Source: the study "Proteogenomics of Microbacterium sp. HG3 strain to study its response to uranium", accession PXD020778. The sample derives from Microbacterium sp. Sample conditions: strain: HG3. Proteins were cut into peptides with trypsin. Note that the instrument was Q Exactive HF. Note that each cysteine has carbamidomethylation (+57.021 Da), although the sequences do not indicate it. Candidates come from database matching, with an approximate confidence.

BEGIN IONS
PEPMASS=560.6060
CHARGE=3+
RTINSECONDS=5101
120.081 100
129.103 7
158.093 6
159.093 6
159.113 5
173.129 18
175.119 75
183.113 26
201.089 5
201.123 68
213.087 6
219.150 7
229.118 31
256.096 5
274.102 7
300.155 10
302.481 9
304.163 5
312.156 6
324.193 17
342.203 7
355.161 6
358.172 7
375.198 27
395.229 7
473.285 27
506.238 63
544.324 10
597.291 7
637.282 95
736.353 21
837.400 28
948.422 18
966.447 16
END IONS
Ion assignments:
- y1-NH3, 158.093
- y1, 175.119
- int. AE, 201.089
- a2, 201.123
- b2, 229.118
- int. ADS-H2O, 256.096
- int. ADS, 274.102
- int. IAD, 300.155
- y2, 304.163
- b3-H2O, 324.193
- b3, 342.203
- y3-NH3, 358.172
- y3, 375.198
- b4-H2O, 395.229
- y4, 506.238
- b6-H2O, 597.291
- y5, 637.282
- y6, 736.353
- y7, 837.400
- y8-H2O, 948.422
- y8, 966.447
Shortlist:
#1 EVIADSVETVMMAER 0.99
Share of listed intensity explained: 69%